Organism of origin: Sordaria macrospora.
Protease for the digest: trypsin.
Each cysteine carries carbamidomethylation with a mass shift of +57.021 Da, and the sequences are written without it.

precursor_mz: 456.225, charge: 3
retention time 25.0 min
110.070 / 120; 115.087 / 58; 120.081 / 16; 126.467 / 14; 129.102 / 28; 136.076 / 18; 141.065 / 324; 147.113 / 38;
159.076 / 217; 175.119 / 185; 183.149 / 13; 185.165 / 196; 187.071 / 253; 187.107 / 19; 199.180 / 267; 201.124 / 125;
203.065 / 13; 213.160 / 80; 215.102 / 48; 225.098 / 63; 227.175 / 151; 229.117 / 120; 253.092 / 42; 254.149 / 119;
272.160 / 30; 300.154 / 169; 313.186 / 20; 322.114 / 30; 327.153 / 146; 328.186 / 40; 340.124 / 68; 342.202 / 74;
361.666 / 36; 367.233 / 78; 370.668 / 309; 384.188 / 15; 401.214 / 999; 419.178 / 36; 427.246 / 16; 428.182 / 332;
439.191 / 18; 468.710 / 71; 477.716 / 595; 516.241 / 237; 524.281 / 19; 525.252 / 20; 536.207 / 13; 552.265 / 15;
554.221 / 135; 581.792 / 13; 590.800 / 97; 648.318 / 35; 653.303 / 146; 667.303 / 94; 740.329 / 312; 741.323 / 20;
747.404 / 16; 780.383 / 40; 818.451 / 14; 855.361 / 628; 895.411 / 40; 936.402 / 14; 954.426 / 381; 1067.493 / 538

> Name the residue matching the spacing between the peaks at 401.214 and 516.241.
The two peaks differ by 115.027; this matches aspartate (D), residue mass 115.027.

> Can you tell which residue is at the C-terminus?
Arginine, symbol R.

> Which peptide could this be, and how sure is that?
ADLLVDSHDPER [99%]

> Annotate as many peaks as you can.
y1	175.12
y3	401.21
y4	516.24
y5	653.30
y5++	327.15
y6	740.33
y6++	370.67
y7	855.36
y7++	428.18
y8	954.43
y8++	477.72
y10++	590.80
y11++	648.32
b2	187.07
b3	300.15
y3-NH3	384.19
y6-H2O++	361.67
y7-H2O++	419.18
y8-H2O++	468.71
y9-H2O++	525.25
y10-H2O++	581.79
a2	159.08
a3	272.16
int LV-CO	185.17
int VD-CO	187.11
int LL-CO	199.18
int DL-CO	201.12
int DS	203.07
int LV	213.16
int VD	215.10
int SH	225.10
int LL	227.18
int DL	229.12
int HD	253.09
int DSH-H2O	322.11
int LVD	328.19
int DSH	340.12
int DLL	342.20
int VDSH	439.19
H immonium	110.07

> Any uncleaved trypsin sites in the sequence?
No.

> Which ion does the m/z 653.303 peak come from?
m/z 653.303 corresponds to y5, i.e. the last 5 residues (HDPER), charge 1+.

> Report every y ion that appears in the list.
y1, y3, y4, y5, y6, y7, y8, y10 and y11.